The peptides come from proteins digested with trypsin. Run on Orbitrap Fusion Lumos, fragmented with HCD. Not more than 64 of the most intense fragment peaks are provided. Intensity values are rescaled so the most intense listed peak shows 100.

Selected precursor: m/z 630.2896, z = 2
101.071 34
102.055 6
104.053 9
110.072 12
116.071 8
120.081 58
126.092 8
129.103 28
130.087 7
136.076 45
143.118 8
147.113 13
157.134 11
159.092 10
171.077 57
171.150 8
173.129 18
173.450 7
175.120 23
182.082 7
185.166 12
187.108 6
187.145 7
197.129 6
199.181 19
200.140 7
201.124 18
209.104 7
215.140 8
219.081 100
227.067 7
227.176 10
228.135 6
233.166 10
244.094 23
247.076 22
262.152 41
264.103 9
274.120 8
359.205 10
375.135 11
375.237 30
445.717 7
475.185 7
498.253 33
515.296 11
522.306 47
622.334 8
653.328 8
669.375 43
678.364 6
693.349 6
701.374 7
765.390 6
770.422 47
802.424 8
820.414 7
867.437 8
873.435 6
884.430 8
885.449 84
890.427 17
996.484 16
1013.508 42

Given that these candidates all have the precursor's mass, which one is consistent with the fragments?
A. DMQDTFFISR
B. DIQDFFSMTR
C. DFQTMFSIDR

A - DMQDTFFISR. Matching the b and y ions to the spectrum gives 10 for A, 1 for B and 1 for C.

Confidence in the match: 0.99
Peak labels: Imm-Q at 101.07 | Imm-M at 104.05 | Imm-F at 120.08 | internal IS-CO at 173.13 | y1 at 175.12 | internal IS at 201.12 | a2 at 219.08 | internal QD at 244.09 | b2 at 247.08 | y2 at 262.15 | b3 at 375.14 | y3 at 375.24 | y8-H2O(2+) at 498.25 | y4 at 522.31 | y5 at 669.38 | y6 at 770.42 | y7-H2O at 867.44 | y7 at 885.45 | y8-NH3 at 996.48 | y8 at 1013.51